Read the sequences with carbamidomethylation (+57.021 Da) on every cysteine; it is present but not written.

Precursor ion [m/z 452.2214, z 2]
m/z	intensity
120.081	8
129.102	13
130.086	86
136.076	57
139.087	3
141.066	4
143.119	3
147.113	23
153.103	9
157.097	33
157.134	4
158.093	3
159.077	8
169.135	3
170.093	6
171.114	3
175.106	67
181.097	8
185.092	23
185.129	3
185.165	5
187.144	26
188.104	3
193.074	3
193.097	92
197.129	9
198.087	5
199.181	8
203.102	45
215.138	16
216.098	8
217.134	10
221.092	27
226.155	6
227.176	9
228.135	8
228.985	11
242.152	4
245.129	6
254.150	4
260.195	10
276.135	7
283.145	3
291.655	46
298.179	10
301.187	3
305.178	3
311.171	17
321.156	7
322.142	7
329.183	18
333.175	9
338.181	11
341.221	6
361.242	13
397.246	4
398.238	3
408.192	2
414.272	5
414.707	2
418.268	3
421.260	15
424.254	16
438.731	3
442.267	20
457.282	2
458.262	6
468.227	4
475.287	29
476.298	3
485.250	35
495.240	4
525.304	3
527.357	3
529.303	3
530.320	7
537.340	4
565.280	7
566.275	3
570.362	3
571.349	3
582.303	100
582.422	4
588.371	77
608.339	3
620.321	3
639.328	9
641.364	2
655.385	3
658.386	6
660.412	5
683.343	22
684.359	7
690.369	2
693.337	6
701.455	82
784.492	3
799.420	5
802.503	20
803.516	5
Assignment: GYTPFYR (prob. 0.90)
PTMs: none | Calculated monoisotopic mass: 902.4287 Da | Precursor mass error: -0.4 ppm | Backbone bonds with an ion: 4 of 6 | Stretches of unproven order: G1-Y2, Y6-R7
Marked peaks: y(2) 338.181 | y(3) 485.250 | y(4) 582.303 | y(4)++ 291.655 | y(5) 683.343 | b(2) 221.092 | b(3) 322.142 | y(1)-NH3 158.093 | y(2)-NH3 321.156 | y(3)-NH3 468.227 | y(4)-NH3 565.280 | y(4)-NH3++ 283.145 | y(5)-H2O++ 333.175 | y(6)-H2O++ 414.707 | a(2) 193.097 | internal-PFY 408.192 | Imm-F 120.081 | Imm-Y 136.076
Probable second peptide in the scan: TTILNTIK, charge 2, m/z 452.28; its peaks: y(1) 147.113 | b(2) 203.102 | y(2) 260.195 | y(3) 361.242 | y(4) 475.287 | y(5) 588.371 | y(6) 701.455 | y(7) 802.503

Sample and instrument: Recorded for this sample: organism: Metallosphaera javensis; material: whole cells; treatment: none (host monoculture). Protease: trypsin. MS2 spectra: HCD, acquired on Orbitrap Exploris 480.